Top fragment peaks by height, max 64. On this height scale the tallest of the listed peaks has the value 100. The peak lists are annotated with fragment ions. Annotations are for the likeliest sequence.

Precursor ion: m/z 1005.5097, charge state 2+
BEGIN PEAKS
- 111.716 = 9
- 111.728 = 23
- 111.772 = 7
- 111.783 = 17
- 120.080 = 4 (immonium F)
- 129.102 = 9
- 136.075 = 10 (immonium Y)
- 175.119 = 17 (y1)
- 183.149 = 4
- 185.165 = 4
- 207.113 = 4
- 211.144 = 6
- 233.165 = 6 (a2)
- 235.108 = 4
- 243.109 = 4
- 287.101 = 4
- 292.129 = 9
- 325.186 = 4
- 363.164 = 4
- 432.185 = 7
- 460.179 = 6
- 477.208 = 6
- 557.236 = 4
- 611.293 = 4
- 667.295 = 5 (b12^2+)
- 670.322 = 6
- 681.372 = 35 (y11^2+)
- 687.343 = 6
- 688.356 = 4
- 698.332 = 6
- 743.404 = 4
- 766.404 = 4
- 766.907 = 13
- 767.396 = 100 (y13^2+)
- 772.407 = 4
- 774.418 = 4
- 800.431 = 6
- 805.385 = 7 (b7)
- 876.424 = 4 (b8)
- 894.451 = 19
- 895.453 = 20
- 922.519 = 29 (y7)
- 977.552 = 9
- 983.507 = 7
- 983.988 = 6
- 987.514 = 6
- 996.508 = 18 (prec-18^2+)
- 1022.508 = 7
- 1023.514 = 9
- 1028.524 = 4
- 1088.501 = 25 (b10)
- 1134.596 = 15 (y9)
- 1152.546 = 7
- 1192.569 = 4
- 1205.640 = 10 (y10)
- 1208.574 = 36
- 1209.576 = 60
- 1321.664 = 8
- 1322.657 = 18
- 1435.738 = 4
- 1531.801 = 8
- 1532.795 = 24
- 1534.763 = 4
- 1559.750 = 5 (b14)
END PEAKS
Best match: FITDGDRAPDNMLLLYR, probability 99%
Mods: none; Elemental formula: C89H140N24O27S; Calculated monoisotopic mass: 2009.0040 Da; Intensity explained: 39%; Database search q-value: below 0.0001; Organism: Akkermansia muciniphila; Measured neutral mass: 2009.005 Da; Order not fixed by the main ion series: F1-D4, G5-D6, P9-D10, N11-M12, L15-Y16
Looks chimeric with: AYGANPLIGEQPVSGFMTR (2+), giving b2 235.108, b3 292.129, b4 363.164, b5 477.208, y5 611.293, b7 687.343, y6 698.332, b8 800.431, y8 894.451, y9 1022.508, y11 1208.574, y12 1321.664, y14 1531.801

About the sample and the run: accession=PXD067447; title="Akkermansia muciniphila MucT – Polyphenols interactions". Taxonomy: Akkermansia muciniphila ATCC BAA-835. Sample details: strain: MucT (ATCC BAA-835); material: cells; medium: basal medium; treatment: vehicle control; time: 21 h. Protease for the digest: trypsin. MS2 spectra: HCD, acquired on Orbitrap Exploris 480.